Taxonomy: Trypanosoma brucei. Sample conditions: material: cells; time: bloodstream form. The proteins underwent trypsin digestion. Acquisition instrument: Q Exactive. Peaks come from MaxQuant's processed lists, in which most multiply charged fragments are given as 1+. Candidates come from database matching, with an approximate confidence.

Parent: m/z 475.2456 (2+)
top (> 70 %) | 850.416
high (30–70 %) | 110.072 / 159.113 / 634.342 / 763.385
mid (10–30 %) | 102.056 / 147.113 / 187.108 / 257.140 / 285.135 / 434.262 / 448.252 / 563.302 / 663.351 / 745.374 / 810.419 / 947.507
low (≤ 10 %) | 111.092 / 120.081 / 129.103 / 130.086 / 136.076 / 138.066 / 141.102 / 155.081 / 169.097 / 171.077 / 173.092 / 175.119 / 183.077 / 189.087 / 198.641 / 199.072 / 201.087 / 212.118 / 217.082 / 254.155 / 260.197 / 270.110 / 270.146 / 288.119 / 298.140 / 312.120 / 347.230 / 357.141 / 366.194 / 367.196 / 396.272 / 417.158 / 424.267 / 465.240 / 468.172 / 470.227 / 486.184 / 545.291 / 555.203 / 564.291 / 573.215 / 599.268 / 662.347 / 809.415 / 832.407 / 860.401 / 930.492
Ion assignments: 147.113 is y1 +K | 260.197 is y2 +I | 347.230 is y3 +S | 434.262 is y4 +S | 563.302 is y5 +E | 634.342 is y6 +A | 763.385 is y7 +E | 850.416 is y8 +S | 187.108 is b2 +VS | 129.103 is y1-H2O | 130.086 is y1-NH3 | 545.291 is y5-H2O | 745.374 is y7-H2O | 832.407 is y8-H2O | 169.097 is b2-H2O | 298.140 is b3-H2O | 159.113 is a2 | 173.092 is internal-EA-CO | 183.077 is internal-EA-H2O | 189.087 is internal-SE-CO | 199.072 is internal-SE-H2O | 201.087 is internal-EA | 217.082 is internal-SE | 270.110 is internal-SEA-H2O | 288.119 is internal-SEA | 102.056 is E immonium
Peptide call: VSEAESSIK
Conf.: confident, 99%
Chemical formula: C39H68N10O17
Theoretical neutral mass: 948.4764 Da
Precursor error: +0.3 ppm
Bond coverage: 8 of 8
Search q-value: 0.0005
Species: Trypanosoma brucei
Stretches of unproven order: none